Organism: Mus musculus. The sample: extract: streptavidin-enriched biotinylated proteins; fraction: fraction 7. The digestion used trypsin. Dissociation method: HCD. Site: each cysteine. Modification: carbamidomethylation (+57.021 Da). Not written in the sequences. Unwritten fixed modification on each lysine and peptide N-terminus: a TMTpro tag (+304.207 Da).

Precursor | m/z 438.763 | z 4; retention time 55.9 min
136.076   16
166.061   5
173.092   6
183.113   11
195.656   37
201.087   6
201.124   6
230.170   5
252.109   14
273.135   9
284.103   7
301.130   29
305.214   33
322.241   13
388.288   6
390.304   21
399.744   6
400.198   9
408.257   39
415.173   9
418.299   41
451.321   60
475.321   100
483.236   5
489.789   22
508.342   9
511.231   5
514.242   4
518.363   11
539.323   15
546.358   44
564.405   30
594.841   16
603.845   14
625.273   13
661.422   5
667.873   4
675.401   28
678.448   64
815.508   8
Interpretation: IGAEVYHNLK - 99%
PTMs: only the fixed ones
Chemical formula: C68[13C]14H132N16[15N]4O21
Theoretical neutral mass: 1751.0227 Da
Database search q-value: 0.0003
Order not fixed by the main ion series: none
Assigned peaks: 475.321 is b2 | 678.448 is y3 | 451.321 is y1 | 546.358 is b3 | 418.299 is b1 | 408.257 is y4++ | 305.214 is tag ion | 564.405 is y2 | 301.130 is int YH | 675.401 is b4 | 489.789 is y5++ | 390.304 is a1 | 594.841 is y7-H2O++ | 136.076 is immonium Y | 539.323 is y6++ | 603.845 is y7++ | 252.109 is int HN | 518.363 is a3 | 400.198 is int VYH | 273.135 is int YH-CO | 415.173 is int YHN | 815.508 is y4 | 399.744 is y4-NH3++ | 173.092 is int AE-CO | 201.087 is int AE | 661.422 is y3-NH3 | 667.873 is y9++ | 514.242 is int VYHN